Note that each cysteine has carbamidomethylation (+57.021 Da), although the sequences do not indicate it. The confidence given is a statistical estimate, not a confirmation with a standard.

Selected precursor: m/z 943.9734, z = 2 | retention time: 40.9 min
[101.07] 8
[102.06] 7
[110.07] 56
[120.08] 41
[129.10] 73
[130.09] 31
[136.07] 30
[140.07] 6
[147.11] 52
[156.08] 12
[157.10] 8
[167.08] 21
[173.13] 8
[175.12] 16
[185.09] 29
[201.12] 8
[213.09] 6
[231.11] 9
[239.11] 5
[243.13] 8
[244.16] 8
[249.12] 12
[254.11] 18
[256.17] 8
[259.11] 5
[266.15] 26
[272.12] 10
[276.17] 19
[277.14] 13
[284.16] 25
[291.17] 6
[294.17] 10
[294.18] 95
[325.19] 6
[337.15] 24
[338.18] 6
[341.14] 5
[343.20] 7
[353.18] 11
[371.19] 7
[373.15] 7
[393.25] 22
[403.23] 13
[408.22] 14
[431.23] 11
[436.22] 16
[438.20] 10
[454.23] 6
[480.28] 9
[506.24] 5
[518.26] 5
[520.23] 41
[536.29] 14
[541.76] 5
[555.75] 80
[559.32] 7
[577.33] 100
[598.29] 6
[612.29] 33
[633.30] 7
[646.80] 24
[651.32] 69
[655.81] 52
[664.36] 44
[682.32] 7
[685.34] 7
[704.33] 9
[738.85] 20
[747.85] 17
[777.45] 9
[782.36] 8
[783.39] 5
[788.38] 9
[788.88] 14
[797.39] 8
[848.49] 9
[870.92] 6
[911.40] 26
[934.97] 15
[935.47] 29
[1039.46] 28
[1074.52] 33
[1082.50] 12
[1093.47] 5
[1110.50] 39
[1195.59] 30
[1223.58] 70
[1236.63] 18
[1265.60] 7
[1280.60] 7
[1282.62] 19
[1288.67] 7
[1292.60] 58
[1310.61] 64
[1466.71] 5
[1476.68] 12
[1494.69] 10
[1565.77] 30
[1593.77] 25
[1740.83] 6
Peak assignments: 101.07: immonium Q, 102.06: immonium E, 110.07: immonium H, 120.08: immonium F, 129.10: y1-H2O, 130.09: y1-NH3, 147.11: y1, 157.10: internal-SP-CO, 167.08: internal-SP-H2O, 173.13: internal-LS-CO, 185.09: internal-SP, 201.12: internal-LS, 243.13: internal-LE, 254.11: internal-SPS-H2O, 266.15: internal-PSV-H2O, 272.12: internal-SPS, 276.17: y2-H2O, 277.14: b2-NH3, 284.16: internal-PSV, 294.17: b2, 294.18: y2, 371.19: internal-SPSV, 393.25: y3, 431.23: internal-PSVF, 480.28: y4, 520.23: b8²⁺, 536.29: b4, 555.75: b9²⁺, 559.32: y5-H2O, 577.33: y5, 612.29: b10²⁺, 646.80: b11-H2O²⁺, 651.32: b5, 655.81: b11²⁺, 664.36: y6, 704.33: b12²⁺, 738.85: b13-H2O²⁺, 747.85: b13²⁺, 777.45: y7, 782.36: b6, 788.38: b14-H2O²⁺, 788.88: b14-H2O²⁺ isotope, 797.39: b14²⁺, 848.49: y8, 870.92: b15²⁺, 911.40: b7, 934.97: parent-H2O²⁺, 935.47: parent-NH3²⁺, 1039.46: b8, 1082.50: a9, 1093.47: b9-NH3, 1110.50: b9, 1195.59: a10, 1223.58: b10, 1236.63: y11, 1282.62: a11, 1292.60: b11-H2O, 1310.61: b11, 1466.71: a13, 1476.68: b13-H2O, 1494.69: b13, 1565.77: a14, 1593.77: b14, 1740.83: b15
Shortlist:
1. HRLEDMEQALSPSVFK (prob. 0.99)
Modifications: none
Molecular formula: C82H131N23O26S
Monoisotopic mass: 1885.9356 Da
Mass error: -1.8 ppm
Backbone bonds with an ion: 13 of 15
Protein match: Plasma protease C1 inhibitor (SERPING1, P05155)

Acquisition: The study's record names Homo sapiens and Mycobacterium tuberculosis H37Rv. Experimental condition: material: exhaled breath condensate; extract: total protein, trypsin digest. Peptides were produced with trypsin as the protease. The measurements were made on Q Exactive HF-X.